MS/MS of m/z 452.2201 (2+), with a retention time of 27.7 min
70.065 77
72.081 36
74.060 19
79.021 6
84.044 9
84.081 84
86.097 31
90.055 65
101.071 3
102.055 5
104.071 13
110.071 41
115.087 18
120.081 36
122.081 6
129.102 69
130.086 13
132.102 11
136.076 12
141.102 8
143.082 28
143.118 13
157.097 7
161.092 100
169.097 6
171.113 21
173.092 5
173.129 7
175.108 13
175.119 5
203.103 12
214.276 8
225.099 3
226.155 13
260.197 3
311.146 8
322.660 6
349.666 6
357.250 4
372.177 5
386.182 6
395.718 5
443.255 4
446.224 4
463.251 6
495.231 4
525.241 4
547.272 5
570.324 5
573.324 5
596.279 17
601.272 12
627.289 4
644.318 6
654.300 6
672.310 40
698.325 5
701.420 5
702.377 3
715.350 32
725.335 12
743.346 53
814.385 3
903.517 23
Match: FTHSGAAAAA, firm
Chemical formula: C39H58N12O13 | Calculated monoisotopic mass: 902.4246 Da | Matched intensity: 42% | Bonds covered: 5 of 9 | From protein: Zinc finger RNA-binding protein (ZFR, Q96KR1) | Species: Homo sapiens | Order not shown by the fragments: F1-H3, S4-A6
Peak annotations: T immonium = 74.060; y1 = 90.055; H immonium = 110.071; F immonium = 120.081; y2-H2O = 143.082; y2 = 161.092; b8 2+ = 372.177; b3 = 386.182; b6 = 601.272; a7 = 644.318; b7-H2O = 654.300; b7 = 672.310; a8 = 715.350; b8-H2O = 725.335; b8 = 743.346; b9 = 814.385

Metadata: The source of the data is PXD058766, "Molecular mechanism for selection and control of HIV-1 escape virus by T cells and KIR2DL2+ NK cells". The study's record names Homo sapiens and Human immunodeficiency virus 1. The sample: strain: CD4.221-C*12:02; material: B lymphoblastoid cells; treatment: HIV-1 NL4-3 PolV472A infection; genotype: virus Pol V472A mutant; time: 3 days post infection; extract: HLA class I peptides (W6/32 immunoprecipitation); fraction: odd fraction pool. Undigested sample; no protease applied. Recorded on Q Exactive HF.